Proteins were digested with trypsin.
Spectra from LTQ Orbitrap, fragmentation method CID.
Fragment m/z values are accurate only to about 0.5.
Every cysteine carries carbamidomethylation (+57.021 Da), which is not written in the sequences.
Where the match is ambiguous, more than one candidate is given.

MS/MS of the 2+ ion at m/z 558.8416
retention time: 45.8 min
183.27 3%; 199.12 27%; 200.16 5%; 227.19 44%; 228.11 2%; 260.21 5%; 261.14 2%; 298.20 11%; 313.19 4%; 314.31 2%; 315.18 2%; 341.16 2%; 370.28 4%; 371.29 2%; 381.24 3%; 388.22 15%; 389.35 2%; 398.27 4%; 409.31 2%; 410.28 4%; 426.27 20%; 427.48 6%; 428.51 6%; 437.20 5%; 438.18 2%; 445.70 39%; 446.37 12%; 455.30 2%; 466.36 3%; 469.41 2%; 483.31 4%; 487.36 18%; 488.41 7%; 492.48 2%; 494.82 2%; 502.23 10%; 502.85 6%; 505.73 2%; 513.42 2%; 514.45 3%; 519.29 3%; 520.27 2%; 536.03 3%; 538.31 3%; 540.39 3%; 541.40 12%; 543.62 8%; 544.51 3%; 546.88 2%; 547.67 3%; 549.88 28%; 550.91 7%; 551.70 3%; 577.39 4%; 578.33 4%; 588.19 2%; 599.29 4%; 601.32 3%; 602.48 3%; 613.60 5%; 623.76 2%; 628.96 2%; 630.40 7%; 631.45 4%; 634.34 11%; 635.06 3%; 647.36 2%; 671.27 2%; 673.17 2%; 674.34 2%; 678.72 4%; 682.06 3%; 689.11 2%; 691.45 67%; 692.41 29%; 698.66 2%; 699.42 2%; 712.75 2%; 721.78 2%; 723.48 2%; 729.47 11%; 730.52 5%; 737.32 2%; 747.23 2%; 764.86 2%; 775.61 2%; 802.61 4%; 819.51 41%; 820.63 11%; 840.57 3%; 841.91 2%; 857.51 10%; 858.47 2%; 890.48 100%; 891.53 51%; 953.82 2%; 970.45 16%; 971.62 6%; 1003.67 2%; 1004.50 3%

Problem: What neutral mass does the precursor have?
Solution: The calculation (m/z − 1.00728) × 2 returns 1115.669 Da.

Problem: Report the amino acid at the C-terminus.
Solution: K = lysine.

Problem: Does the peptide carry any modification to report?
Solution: The answer is no.

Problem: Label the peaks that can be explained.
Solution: a2 = 199.12 | b2 = 227.19 | y2 = 260.21 | b3 = 298.20 | y3-H2O = 370.28 | y3 = 388.22 | y3 13C = 389.35 | a4 = 398.27 | y7²⁺ = 410.28 | b4 = 426.27 | y8²⁺ = 445.70 | b5-NH3 = 466.36 | y4-H2O = 469.41 | b5 = 483.31 | y4 = 487.36 | y4 13C = 488.41 | y9²⁺ = 502.23 | p-H2O²⁺ = 549.88 | b6 = 630.40 | y5 = 634.34 | y6 = 691.45 | y6 13C = 692.41 | b7 = 729.47 | b7 13C = 730.52 | y7 = 819.51 | y7 13C = 820.63 | b8-NH3 = 840.57 | b8 = 857.51 | b8 13C = 858.47 | y8 = 890.48 | y8 13C = 891.53 | b9 = 970.45 | b9 13C = 971.62 | y9 = 1003.67

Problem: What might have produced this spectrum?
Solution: LLAQGFVQIK, probability 99%

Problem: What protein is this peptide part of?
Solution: aspartyl aminopeptidase (ACA1_366680, L8GPK5), residues 64 to 73.

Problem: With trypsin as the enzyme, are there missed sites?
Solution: There are none.

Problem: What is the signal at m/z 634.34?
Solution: m/z 634.34 is assigned as y5, that is, the last 5 residues (FVQIK), charge 1+.